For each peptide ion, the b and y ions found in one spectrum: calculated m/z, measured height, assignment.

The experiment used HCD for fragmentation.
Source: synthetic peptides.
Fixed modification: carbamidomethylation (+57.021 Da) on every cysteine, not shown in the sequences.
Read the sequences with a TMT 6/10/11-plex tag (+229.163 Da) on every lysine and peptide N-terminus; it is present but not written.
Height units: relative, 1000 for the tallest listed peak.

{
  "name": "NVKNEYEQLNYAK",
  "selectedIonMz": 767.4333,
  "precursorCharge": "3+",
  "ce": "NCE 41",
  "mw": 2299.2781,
  "mz_values": [344.21,376.28,400.77,443.28,447.31,457.79,522.32,603.85,610.38,668.37,724.42,732.40,788.94,800.54,837.50,845.96,914.58,965.56,1043.62,1206.69,1335.73,1463.79],
  "intensity_values": [630,1000,120,250,670,190,840,340,430,830,540,570,60,90,250,130,90,130,110,50,100,40],
  "annotation": ["b1","y1","b3²⁺","b2","y2","b4²⁺","b5²⁺","b6²⁺","y3","b7²⁺","y4","b8²⁺","b9²⁺","b3","y5","b10²⁺","b4","y6","b5","b6","b7","b8"]
}

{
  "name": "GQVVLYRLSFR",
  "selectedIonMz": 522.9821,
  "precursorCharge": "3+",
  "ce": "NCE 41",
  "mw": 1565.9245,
  "mz_values": [175.12,287.19,322.19,339.71,409.22,415.25,421.24,477.78,514.32,522.30,523.32,527.31,576.85,579.86,613.39,623.38,640.88,678.40,696.91,726.47,841.47,954.55,1053.62],
  "intensity_values": [420,70,50,20,120,680,30,30,760,240,1000,30,40,20,420,90,30,10,70,150,20,20,20],
  "annotation": ["y1","b1","y2","y5²⁺","y3","b2","y6²⁺","y7²⁺","b3","y4","b7²⁺","y8²⁺","y9²⁺","b8²⁺","b4","b9²⁺","y10²⁺","y5","b10²⁺","b5","y6","y7","y8"]
}

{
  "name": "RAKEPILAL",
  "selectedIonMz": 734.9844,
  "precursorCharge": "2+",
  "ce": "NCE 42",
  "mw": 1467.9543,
  "mz_values": [132.10,203.14,386.27,429.31,457.31,472.31,506.83,520.83,577.38,633.92,669.44,943.61,1083.70,1153.75],
  "intensity_values": [90,130,130,60,70,580,60,640,1000,570,170,100,40,60],
  "annotation": ["y1","y2","b1","y4","b2","b4²⁺","y7²⁺","b5²⁺","b6²⁺","b7²⁺","b8²⁺","b4","y8","b6"]
}